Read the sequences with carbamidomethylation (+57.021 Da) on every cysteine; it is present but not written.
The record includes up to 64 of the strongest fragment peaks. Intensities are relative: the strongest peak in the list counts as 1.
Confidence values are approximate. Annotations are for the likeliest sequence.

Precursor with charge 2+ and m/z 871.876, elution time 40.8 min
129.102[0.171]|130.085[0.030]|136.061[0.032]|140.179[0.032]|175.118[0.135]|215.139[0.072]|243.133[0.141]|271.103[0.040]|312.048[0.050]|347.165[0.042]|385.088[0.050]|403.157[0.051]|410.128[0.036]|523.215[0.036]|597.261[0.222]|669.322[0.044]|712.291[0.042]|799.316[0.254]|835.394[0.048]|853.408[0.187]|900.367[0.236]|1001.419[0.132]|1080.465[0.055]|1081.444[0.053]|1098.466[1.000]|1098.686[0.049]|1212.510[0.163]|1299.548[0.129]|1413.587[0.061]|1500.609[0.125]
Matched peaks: y1 +R = 175.118, y3 +GD = 347.165, y5 +SY = 597.261, y6 +D = 712.291, y7 +S = 799.316, y8 +T = 900.367, y9 +T = 1001.419, y10 +P = 1098.466, y11 +N = 1212.510, y12 +S = 1299.548, y14 +GG = 1413.587, y15 +S = 1500.609, b2 +LE = 243.133, y10-H2O = 1080.465, y10-NH3 = 1081.444, a2 = 215.139
ID: LESGGSNPTTSDSYGDR [near certain]
Mods: none; Molecular formula: C69H107N21O32; Calculated mass: 1741.7391 Da; Intensity explained: 77%; Bond coverage: 12 of 16; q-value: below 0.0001; Residues the ladder does not order: L1-E2, S13-Y14, G15-D16

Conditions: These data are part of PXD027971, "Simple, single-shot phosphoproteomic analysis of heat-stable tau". Organisms in this study: Macaca mulatta and Rattus norvegicus. The sample: material: dorsolateral prefrontal cortex; time: 15.5 years of age; age group: young; extract: heat-stable fraction, total lysate (unenriched). Enzyme used for proteolysis: trypsin. Instrument of acquisition: Q Exactive.